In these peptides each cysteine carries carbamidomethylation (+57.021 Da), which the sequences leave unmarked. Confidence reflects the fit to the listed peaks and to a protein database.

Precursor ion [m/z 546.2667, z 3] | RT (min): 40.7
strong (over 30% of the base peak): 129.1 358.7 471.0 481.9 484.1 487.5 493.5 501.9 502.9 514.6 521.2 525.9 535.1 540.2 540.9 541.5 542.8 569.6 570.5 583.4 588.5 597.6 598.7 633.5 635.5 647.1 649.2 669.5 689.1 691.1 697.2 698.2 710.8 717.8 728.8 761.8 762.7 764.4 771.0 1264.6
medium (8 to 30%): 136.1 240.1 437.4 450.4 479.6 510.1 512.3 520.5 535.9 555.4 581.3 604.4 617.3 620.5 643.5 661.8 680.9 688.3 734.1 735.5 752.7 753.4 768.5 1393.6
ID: SDKHLYEEYVEKP (99%)
Chemical formula: C74H109N17O25 | Calculated monoisotopic mass: 1635.7781 Da | Backbone bonds with an ion: 8 of 12 | Source protein: Bromodomain-containing protein 7 (BRD7, Q9NPI1) | Measured neutral mass: 1635.778 Da | Cleavage: one end was not made by the enzyme | Residues whose order the peaks leave open: S1-D2, K3-L5, Y6-E7
Explained peaks:
m/z 635.5: y5
m/z 764.4: y6 +E
m/z 717.8: y11^2+
m/z 581.3: b5
m/z 437.4: b7^2+ +YE
m/z 501.9: b8^2+ +E
m/z 583.4: b9^2+ +Y
m/z 1264.6: b10 +V
m/z 1393.6: b11 +E
m/z 697.2: b11^2+
m/z 761.8: b12^2+ +K
m/z 617.3: y5-H2O
m/z 688.3: b11-H2O^2+
m/z 540.2: precursor-H2O^3+
m/z 136.1: imm(Y)

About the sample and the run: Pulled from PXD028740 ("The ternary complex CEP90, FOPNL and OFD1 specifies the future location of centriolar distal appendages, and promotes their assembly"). Organism of origin: Homo sapiens. Sample details: strain: HEK293 Flp-In T-REx; material: centrosome-nucleus complexes; extract: streptavidin pull-down (BioID). Protease for the digest: trypsin. Instrument and fragmentation method: Orbitrap Fusion, CID. Fragment m/z values are accurate only to about 0.5.